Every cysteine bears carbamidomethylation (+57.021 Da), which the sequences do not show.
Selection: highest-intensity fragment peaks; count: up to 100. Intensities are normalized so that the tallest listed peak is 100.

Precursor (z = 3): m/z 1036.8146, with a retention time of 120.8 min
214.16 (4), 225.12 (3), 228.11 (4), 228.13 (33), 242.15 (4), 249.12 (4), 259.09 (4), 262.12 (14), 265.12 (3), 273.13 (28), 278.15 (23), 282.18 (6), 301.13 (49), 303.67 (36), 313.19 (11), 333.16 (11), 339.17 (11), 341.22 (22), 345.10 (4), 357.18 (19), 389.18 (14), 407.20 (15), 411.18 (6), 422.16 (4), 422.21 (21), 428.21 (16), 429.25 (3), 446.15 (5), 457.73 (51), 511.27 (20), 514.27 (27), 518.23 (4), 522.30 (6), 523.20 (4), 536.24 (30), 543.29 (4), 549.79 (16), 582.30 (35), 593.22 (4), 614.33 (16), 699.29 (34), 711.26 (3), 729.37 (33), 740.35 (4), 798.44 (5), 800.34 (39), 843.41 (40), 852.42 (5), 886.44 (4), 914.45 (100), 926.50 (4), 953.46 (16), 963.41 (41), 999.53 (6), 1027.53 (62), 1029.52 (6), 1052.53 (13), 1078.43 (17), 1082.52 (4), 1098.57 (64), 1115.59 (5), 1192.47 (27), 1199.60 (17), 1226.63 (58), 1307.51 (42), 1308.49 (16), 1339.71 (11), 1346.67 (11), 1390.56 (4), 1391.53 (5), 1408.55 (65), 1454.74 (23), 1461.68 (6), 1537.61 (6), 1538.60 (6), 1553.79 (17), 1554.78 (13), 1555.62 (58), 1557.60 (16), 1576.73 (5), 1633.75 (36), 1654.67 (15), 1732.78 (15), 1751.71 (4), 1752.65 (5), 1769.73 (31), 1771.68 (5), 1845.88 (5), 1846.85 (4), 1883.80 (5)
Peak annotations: 214.16 is internal QI-CO | 242.15 is internal QI | 249.12 is internal FT | 259.09 is internal EE | 262.12 is internal FN | 265.12 is internal YT | 273.13 is a2 | 278.15 is y2 | 282.18 is internal PIA | 301.13 is b2 | 313.19 is internal LAQ | 333.16 is internal AFN | 345.10 is internal DND | 357.18 is internal QID | 389.18 is y3-H2O | 407.20 is y3 | 422.16 is internal YEE | 422.21 is b7++ | 428.21 is internal AQID | 429.25 is internal PIAF | 446.15 is internal TDND | 457.73 is b8++ | 511.27 is b4 | 514.27 is b9++ | 518.23 is y4-H2O | 523.20 is internal TYEE | 536.24 is y4 | 543.29 is internal PIAFN | 549.79 is b10++ | 582.30 is b5 | 614.33 is internal PIAFNA | 699.29 is y5 | 729.37 is b6 | 800.34 is y6 | 843.41 is b7 | 914.45 is b8 | 963.41 is y7 | 1027.53 is b9 | 1078.43 is y8 | 1098.57 is b10 | 1192.47 is y9 | 1226.63 is b11 | 1307.51 is y10 | 1339.71 is b12 | 1390.56 is y11-H2O | 1391.53 is y11-NH3 | 1408.55 is y11 | 1454.74 is b13 | 1537.61 is y12-H2O | 1538.60 is y12-NH3 | 1553.79 is b14 | 1555.62 is y12 | 1654.67 is y13 | 1751.71 is y14-H2O | 1769.73 is y14
Candidates:
1) HYPIAFNALAQIDVFTDNDYTYEEMK: 99%
Modifications: none
Error: -0.1 ppm
Backbone bonds with an ion: 22 of 25
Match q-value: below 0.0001
Source protein: Aspartate-semialdehyde dehydrogenase (asd, P10539)
Position in protein: 198-223
Taxon: Streptococcus mutans
Residues whose order the peaks leave open: H1-Y2, P3-I4, M25-K26

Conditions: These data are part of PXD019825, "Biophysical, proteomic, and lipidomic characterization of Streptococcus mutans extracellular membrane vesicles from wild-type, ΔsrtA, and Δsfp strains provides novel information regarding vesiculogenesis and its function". The sample is from Streptococcus mutans serotype C. Digestion enzyme: trypsin. The instrument was Q Exactive HF.